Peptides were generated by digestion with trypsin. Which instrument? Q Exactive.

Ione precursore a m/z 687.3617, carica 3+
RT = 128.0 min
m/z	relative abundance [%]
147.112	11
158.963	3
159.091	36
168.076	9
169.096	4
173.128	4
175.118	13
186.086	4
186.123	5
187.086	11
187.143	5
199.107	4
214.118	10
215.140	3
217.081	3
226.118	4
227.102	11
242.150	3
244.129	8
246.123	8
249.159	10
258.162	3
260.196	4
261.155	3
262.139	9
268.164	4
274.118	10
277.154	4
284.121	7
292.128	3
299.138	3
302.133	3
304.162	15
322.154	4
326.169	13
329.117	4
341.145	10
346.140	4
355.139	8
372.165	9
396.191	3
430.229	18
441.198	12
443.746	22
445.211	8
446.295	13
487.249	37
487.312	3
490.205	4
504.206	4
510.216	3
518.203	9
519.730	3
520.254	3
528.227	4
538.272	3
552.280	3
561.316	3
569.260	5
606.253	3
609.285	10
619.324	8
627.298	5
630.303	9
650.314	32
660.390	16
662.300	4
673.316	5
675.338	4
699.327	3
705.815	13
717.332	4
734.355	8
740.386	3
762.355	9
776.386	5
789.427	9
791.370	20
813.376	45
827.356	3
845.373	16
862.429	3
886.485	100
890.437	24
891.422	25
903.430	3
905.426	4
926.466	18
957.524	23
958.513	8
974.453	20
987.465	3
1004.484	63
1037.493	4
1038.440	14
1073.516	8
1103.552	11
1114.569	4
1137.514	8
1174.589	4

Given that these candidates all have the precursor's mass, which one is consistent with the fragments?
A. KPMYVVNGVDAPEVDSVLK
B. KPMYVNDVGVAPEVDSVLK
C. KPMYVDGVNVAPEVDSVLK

Best fit: C
Compare the matched b and y ions: 14 for A, 15 for B and 18 for C.

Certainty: 99%
Identified fragments: y1 = 147.112, y4-NH3++ = 215.140, y2 = 260.196, internal-VAP = 268.164, internal-VDS-H2O = 284.121, internal-VDS = 302.133, internal-PEV = 326.169, b7++ = 396.191, internal-PEVD = 441.198, y8++ = 443.746, y4 = 446.295, b4 = 520.254, internal-PEVDS = 528.227, b10++ = 552.280, internal-PMYVD = 606.253, b5 = 619.324, internal-PEVDSV = 627.298, y6 = 660.390, b6-NH3 = 717.332, b6 = 734.355, y7 = 789.427, b7 = 791.370, y8 = 886.485, b8 = 890.437, y9 = 957.524, b9-NH3 = 987.465, b9 = 1004.484, b10 = 1103.552, b11 = 1174.589